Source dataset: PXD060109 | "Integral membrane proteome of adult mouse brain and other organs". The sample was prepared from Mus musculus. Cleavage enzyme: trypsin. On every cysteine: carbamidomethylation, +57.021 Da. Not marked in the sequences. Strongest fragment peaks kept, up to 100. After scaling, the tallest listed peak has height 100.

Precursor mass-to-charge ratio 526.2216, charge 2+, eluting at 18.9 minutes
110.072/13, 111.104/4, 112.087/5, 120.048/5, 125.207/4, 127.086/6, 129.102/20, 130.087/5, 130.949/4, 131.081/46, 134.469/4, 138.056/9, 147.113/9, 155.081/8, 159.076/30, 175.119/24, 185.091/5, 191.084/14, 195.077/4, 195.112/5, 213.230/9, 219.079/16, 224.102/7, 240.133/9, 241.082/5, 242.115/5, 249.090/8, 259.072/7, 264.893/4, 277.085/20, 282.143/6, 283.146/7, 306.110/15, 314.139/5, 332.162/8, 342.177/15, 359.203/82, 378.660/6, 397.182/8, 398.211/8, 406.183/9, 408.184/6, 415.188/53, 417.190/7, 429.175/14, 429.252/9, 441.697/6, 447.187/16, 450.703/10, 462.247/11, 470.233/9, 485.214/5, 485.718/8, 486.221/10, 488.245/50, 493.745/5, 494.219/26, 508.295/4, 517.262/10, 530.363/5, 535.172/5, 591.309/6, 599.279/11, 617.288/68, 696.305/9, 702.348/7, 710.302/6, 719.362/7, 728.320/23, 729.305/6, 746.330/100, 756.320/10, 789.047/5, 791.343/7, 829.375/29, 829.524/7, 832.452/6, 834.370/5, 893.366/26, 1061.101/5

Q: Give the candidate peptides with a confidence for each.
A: SAM[+15.9949]EEEPSR, 99%

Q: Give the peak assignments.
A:
m/z 112.087: R-NH3 immonium
m/z 131.081: a2
m/z 159.076: b2
m/z 175.119: y1
m/z 185.091: internal-PS
m/z 191.084: internal-AM[+15.9949]-CO
m/z 219.079: internal-AM[+15.9949]
m/z 242.115: b3-CH4SO
m/z 249.090: internal-M[+15.9949]E-CO
m/z 259.072: internal-M[+15.9949]E-H2O
m/z 277.085: internal-M[+15.9949]E
m/z 306.110: b3
m/z 342.177: y3-NH3
m/z 359.203: y3
m/z 415.188: y7-CH4SO++
m/z 447.187: y7++
m/z 470.233: y4-H2O
m/z 488.245: y4
m/z 494.219: prec-CH4SO++
m/z 535.172: internal-M[+15.9949]EEE
m/z 599.279: y5-H2O
m/z 617.288: y5
m/z 728.320: y6-H2O
m/z 729.305: y6-NH3
m/z 746.330: y6
m/z 893.366: y7

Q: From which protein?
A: Solute carrier family 22 member 12 (Slc22a12, Q8CFZ5), residues 322 to 330.

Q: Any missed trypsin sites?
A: Zero missed sites.

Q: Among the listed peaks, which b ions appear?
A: b2 and b3.